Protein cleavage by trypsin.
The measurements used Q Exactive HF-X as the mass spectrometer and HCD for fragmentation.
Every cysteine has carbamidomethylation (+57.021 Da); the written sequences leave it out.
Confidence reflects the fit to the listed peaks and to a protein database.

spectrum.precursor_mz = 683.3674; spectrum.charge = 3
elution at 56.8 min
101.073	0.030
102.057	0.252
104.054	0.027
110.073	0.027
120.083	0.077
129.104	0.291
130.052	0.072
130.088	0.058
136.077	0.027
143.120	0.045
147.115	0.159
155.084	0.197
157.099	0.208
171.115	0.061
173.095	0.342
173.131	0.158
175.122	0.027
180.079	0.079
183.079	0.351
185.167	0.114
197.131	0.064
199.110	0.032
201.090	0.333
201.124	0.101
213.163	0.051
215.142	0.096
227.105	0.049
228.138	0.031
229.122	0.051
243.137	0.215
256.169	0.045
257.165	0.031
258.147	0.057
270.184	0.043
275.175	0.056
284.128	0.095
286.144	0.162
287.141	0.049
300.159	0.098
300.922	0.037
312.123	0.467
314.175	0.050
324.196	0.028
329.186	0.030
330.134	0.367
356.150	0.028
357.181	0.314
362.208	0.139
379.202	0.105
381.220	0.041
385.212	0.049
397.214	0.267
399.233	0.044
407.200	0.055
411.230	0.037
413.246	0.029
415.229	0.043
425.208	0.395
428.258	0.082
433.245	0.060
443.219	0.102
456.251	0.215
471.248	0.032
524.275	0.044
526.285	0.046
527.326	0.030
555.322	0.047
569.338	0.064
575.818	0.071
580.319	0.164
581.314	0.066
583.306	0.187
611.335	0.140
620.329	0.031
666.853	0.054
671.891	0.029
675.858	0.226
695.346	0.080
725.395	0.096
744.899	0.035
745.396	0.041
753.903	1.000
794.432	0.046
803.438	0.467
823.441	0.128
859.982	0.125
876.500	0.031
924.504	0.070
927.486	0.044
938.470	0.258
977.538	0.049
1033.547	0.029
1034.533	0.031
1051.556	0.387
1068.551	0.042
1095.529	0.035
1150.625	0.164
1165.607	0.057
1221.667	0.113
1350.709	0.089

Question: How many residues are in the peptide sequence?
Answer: A total of 19 residues.

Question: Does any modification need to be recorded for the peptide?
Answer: No, there is none to report.

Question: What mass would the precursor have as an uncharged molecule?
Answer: From (m/z − 1.00728) × 3 we get 2047.080 Da.

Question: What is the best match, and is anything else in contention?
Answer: EAELVGVEAVIDKDFASQK
How sure: 99%
Other candidates: none in contention

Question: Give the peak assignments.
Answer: immonium Q 101.073 | a1 102.057 | immonium F 120.083 | y1-H2O 129.104 | y1-NH3 130.088 | int. AV-CO 143.120 | y1 147.115 | int. VG 157.099 | int. AV 171.115 | a2 173.095 | b2-H2O 183.079 | int. LV-CO 185.167 | b2 201.090 | int. VE-CO 201.124 | int. LV 213.163 | int. EL-CO 215.142 | int. VE 229.122 | int. EL 243.137 | int. VGV 256.169 | y2-H2O 257.165 | y2-NH3 258.147 | int. LVG 270.184 | y2 275.175 | int. GVE 286.144 | int. ASQ 287.141 | int. VEA 300.159 | b3-H2O 312.123 | int. AEL 314.175 | b3 330.134 | int. GVEA 357.181 | y3 362.208 | int. VGVE 385.212 | int. ELVG 399.233 | int. AELV 413.246 | b4-H2O 425.208 | y4 433.245 | b4 443.219 | b5-H2O 524.275 | y9^2+ 526.285 | y10^2+ 575.818 | y5 580.319 | y11^2+ 611.335 | y12-H2O^2+ 666.853 | y12^2+ 675.858 | y6 695.346 | y13^2+ 725.395 | y14-H2O^2+ 744.899 | y14-NH3^2+ 745.396 | y14^2+ 753.903 | y15-H2O^2+ 794.432 | y15^2+ 803.438 | y7 823.441 | y16^2+ 859.982 | y17^2+ 924.504 | y8 938.470 | y9-H2O 1033.547 | y9-NH3 1034.533 | y9 1051.556 | y10 1150.625 | y11 1221.667 | y12 1350.709

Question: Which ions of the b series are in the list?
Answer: b2, b3 and b4.

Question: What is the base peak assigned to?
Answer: m/z 753.903 is assigned as y14^2+, that is, the last 14 residues (GVEAVIDKDFASQK), charge 2+.

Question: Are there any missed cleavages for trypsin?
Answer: The missed-cleavage count is 1, with no cut after K13.